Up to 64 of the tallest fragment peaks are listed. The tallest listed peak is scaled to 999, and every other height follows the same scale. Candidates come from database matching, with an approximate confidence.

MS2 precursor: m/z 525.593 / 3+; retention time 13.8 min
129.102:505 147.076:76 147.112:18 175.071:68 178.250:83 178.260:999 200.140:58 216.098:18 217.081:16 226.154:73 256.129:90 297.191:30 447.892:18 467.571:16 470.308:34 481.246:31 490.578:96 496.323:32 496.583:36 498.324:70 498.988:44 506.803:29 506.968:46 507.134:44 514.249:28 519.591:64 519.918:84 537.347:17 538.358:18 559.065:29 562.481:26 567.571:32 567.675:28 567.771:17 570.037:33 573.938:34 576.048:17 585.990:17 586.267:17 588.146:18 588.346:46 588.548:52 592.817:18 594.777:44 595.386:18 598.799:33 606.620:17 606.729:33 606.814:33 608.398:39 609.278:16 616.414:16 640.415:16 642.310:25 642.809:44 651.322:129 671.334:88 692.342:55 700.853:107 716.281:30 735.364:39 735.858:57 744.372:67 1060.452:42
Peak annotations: a2 = 147.076, b2 = 175.071, y2-H2O = 216.098, y2-NH3 = 217.081, b3-H2O = 256.129, y12+++ = 467.571, y13+++ = 496.583, p-H2O+++ = 519.591, p-NH3+++ = 519.918, y10-NH3++ = 586.267, y10++ = 594.777, b11++ = 606.814, y11-H2O++ = 642.310, y11-NH3++ = 642.809, y11++ = 651.322, b12++ = 671.334, y12-NH3++ = 692.342, y12++ = 700.853, y6 = 716.281, b13++ = 735.364, y13-NH3++ = 735.858, y13++ = 744.372, y9 = 1060.452
Putative peptide: SSVLKSKEESHEQS [near certain]
Monoisotopic mass: 1573.7584 Da
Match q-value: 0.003
Source protein: SPARC-like protein 1 (SPARCL1, Q14515)
Position in protein: 71-84
Measured neutral mass: 1573.757 Da

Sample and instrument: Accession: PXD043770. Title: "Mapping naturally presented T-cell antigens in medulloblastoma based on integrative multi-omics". Species of origin: Homo sapiens. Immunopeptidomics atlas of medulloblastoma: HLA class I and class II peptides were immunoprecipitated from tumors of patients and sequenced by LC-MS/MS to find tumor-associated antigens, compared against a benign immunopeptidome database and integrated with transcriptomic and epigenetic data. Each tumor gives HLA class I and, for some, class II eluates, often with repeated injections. The sample: material: brain tumor tissue; clinical group: medulloblastoma; extract: HLA class II immunoprecipitation (Tü39 and L243). The analysis was done without digesting the sample with a protease. Spectra were recorded on Orbitrap Fusion Lumos using HCD fragmentation.